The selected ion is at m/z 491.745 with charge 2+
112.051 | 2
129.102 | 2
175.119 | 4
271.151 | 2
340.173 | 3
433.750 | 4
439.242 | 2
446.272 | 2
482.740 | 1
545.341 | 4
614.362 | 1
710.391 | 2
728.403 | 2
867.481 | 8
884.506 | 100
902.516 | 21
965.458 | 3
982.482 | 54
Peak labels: 175.12 is y1 +R | 446.27 is y4 +SLA | 545.34 is y5 +V | 271.15 is b2 +RN | 614.36 is y6-H3PO4 | 728.40 is y7-H3PO4 | 340.17 is b3-H3PO4 | 439.24 is b4-H3PO4 | 710.39 is b7-H3PO4 | 482.74 is precursor-H2O²⁺ | 982.48 is precursor
Plausible peptides: {"RNS(ph)VSLAR": 0.90}
Modifications: phosphorylation on S3 | Formula: C36H68N15O15P | Share of listed intensity explained: 35% | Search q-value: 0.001 | Protein: SH2 domain-containing protein (A0A913WW29) | Protein positions: 405-412 | Protein's organism: Exaiptasia diaphana | Measured neutral mass: 981.475 Da | Order not shown by the fragments: R1-N2, S5-A7

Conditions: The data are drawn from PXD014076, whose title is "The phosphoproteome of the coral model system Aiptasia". The origin of the sample is Exaiptasia diaphana. Phosphoproteomics of the sea anemone Aiptasia comparing aposymbiotic (symbiont-free) and symbiotic anemones. Recorded for this sample: material: whole anemones; extract: TiO2 phosphopeptide enrichment after high pH fractionation. The sample was digested using trypsin. Multiply charged fragments may be listed at their singly charged m/z, since the data were charge-deconvoluted.